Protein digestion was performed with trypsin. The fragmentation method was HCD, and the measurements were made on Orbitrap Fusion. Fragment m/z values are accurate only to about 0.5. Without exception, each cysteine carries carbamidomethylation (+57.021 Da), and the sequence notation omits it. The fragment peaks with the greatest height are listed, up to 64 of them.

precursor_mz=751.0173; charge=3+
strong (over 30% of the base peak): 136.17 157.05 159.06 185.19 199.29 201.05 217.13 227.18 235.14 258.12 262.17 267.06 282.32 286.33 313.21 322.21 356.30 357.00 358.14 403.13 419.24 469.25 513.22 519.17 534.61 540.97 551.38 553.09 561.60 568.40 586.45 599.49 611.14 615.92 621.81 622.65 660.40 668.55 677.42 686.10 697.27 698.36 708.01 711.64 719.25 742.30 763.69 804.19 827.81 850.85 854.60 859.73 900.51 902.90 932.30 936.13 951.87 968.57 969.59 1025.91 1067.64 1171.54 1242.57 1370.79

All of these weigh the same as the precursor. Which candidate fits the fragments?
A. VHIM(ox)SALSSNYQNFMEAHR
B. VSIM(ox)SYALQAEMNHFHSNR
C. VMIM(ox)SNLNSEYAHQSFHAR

B fits best.

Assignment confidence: confident, 99%
Fragment annotation: 513.22 [y_4]; 660.40 [y_5]; 1171.54 [y_9]; 586.45 [y_9^2]; 1242.57 [y_10]; 621.81 [y_10^2]; 1370.79 [y_11]; 686.10 [y_11^2]; 742.30 [y_12^2]; 519.17 [y_13^3]; 859.73 [y_14^2]; 902.90 [y_15^2]; 697.27 [b_6]; 540.97 [b_10^2]; 159.06 [a_2]; 136.17 [Imm-Y]